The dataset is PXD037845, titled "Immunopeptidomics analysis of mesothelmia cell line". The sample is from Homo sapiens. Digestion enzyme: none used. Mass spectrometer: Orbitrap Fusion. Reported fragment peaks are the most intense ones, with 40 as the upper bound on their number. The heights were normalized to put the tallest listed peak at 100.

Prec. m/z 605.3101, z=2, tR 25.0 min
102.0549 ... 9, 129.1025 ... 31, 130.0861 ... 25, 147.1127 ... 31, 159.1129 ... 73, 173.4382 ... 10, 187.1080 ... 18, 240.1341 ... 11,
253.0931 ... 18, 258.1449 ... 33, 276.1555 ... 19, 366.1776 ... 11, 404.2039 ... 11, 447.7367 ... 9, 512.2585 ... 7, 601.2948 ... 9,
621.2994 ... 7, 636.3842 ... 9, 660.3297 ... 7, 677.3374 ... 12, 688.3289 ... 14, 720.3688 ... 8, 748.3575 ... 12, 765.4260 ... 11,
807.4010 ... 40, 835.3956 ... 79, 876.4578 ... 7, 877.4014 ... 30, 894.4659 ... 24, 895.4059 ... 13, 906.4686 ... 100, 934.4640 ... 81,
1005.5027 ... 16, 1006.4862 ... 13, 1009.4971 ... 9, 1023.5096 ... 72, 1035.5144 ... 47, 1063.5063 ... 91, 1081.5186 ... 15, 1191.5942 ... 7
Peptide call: SVEERSFVEK
Estimated probability: 99%
Chemical formula: C52H84N14O19
Precursor error: +1.6 ppm
Explained intensity: 83%
Bonds covered: 8 of 9
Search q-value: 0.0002
Protein match: Rho-related BTB domain-containing protein 3 (RHOBTB3, O94955)
Protein's organism: Homo sapiens
Peak labels: {"147.1127": "y1", "276.1555": "y2", "765.4260": "y6", "894.4659": "y7", "447.7367": "y7^2+", "1023.5096": "y8", "512.2585": "y8^2+", "187.1080": "b2", "601.2948": "b5", "688.3289": "b6", "835.3956": "b7", "934.4640": "b8", "1063.5063": "b9", "129.1025": "y1-18", "130.0861": "y1-17", "258.1449": "y2-18", "876.4578": "y7-18", "1005.5027": "y8-18", "1006.4862": "y8-17", "159.1129": "a2", "660.3297": "a6", "807.4010": "a7", "906.4686": "a8", "1035.5144": "a9", "102.0549": "Imm-E"}